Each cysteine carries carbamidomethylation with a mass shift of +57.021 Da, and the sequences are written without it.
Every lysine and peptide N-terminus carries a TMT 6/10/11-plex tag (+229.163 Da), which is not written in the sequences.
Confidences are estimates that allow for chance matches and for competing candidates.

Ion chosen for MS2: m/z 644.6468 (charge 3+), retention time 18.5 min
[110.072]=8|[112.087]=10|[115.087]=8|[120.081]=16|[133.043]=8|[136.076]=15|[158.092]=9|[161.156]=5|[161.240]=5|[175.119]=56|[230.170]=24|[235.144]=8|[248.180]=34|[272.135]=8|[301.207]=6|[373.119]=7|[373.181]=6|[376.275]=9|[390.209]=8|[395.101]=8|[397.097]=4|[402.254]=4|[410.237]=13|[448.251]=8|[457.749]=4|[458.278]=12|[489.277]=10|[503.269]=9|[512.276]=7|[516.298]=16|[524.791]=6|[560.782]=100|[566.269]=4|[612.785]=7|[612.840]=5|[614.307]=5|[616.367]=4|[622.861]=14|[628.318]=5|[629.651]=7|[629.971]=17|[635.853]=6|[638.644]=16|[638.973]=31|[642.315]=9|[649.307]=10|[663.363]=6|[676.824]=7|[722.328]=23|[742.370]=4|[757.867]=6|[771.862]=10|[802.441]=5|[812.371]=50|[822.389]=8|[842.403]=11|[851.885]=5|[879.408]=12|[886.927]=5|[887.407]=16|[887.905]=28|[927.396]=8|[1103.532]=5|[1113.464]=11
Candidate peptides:
1. ATNFRGEDYCVTNR [99%]
Elemental formula: C78[13C]4H127N24[15N]O27S
Explained intensity: 64%
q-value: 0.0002
Protein's organism: Oceanidesulfovibrio marinus
Observed mass: 1930.919 Da
Stretches of unproven order: G6-E7
Interpreted peaks: imm R-17 112.087; imm F 120.081; imm C(cam) 133.043; imm Y 136.076; y1-17 158.092; y1 175.119; tag ion 230.170; y2-17 272.135; b1 301.207; y3-17 373.181; y3 390.209; b2 402.254; b5^2 410.237; y4 489.277; b7^2 503.269; b3 516.298; b8^2 560.782; parent-18^3 638.644; parent-17^3 638.973; b9^2 642.315; y5 649.307; b4 663.363; b10^2 722.328; b11^2 771.862; b5-17 802.441; y6 812.371; b12^2 822.389; b13^2 879.408; y7 927.396; b8-17 1103.532; y9 1113.464

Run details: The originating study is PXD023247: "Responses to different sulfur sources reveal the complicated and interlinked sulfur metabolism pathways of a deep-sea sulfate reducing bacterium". The specimen is from Oceanidesulfovibrio marinus. Recorded for this sample: run type: fraction series; strain: CS1; material: cells. Proteins were subjected to digestion with trypsin. Acquisition details: instrument Q Exactive Plus, fragmentation HCD.